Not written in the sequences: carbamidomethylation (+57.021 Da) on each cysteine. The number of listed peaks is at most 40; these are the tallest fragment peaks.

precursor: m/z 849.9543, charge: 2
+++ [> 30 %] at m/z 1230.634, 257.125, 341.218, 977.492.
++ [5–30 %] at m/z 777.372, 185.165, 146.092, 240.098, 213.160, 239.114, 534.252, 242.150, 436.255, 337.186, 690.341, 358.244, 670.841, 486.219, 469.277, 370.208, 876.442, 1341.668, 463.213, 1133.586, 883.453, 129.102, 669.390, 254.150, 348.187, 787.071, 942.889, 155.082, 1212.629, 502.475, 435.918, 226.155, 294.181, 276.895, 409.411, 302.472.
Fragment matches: y1-H2O = 129.102 | int. PG = 155.082 | a2 = 185.165 | b2 = 213.160 | int. LQ = 242.150 | int. PGV = 254.150 | int. QQ = 257.125 | b3 = 341.218 | y4 = 348.187 | int. LQQ = 370.208 | y5 = 463.213 | b4 = 469.277 | y6 = 534.252 | y15-H2O^2+ = 670.841 | y8 = 690.341 | y9 = 777.372 | y10 = 876.442 | y11 = 977.492 | y13 = 1133.586 | y14-H2O = 1212.629 | y14 = 1230.634 | y15-NH3 = 1341.668
Putative peptide: VLQQPGVTVSGVAN[Deamidated]GSGK 98%
Formula: C72H123N21O26 | Calculated mass: 1697.8948 Da | Bonds covered: 11 of 17 | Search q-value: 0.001

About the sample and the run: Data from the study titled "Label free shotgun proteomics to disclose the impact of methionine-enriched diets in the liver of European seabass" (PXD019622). Species sampled: Dicentrarchus labrax. Recorded for this sample: material: liver; time: 85 days of feeding. The digest was prepared with trypsin. The peptides were measured on Q Exactive.